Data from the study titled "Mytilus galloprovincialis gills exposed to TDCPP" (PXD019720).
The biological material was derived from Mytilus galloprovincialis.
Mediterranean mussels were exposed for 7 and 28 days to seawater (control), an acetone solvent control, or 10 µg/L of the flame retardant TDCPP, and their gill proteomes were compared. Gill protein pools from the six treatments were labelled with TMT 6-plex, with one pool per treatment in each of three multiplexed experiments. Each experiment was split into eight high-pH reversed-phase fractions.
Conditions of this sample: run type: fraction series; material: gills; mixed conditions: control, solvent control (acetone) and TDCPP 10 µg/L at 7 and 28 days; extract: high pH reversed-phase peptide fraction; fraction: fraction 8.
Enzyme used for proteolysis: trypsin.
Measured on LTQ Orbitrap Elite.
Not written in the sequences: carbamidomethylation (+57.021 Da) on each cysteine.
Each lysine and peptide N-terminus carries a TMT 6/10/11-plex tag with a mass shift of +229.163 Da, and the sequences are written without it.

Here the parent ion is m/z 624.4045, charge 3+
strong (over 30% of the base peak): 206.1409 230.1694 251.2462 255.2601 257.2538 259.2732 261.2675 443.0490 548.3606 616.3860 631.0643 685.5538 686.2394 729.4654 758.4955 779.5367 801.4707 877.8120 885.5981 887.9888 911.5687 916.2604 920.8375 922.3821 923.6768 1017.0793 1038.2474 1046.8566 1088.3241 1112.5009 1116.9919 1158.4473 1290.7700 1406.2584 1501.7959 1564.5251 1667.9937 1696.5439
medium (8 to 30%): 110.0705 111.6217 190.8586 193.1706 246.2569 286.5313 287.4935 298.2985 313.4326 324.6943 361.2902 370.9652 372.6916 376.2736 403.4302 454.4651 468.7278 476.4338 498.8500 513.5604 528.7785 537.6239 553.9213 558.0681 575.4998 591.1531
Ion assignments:
| m/z | ion |
|---|---|
| 376.2736 | y1 |
| 548.3606 | y3 |
| 758.4955 | y5 |
| 616.3860 | b4 |
| 729.4654 | b5 |
| 911.5687 | b7-H2O |
| 230.1694 | whole tag |
Likeliest peptide: TLATLISAIPLTAK
Chance of being right: 90%
Mods: only the fixed ones | Monoisotopic mass: 1870.1909 Da | Cleavages seen: 5 of 13 | Protein: Ribose-phosphate pyrophosphokinase (MGAL_10B001490, A0A8B6F652) | Residues: 151-164 | Neutral mass: 1870.192 Da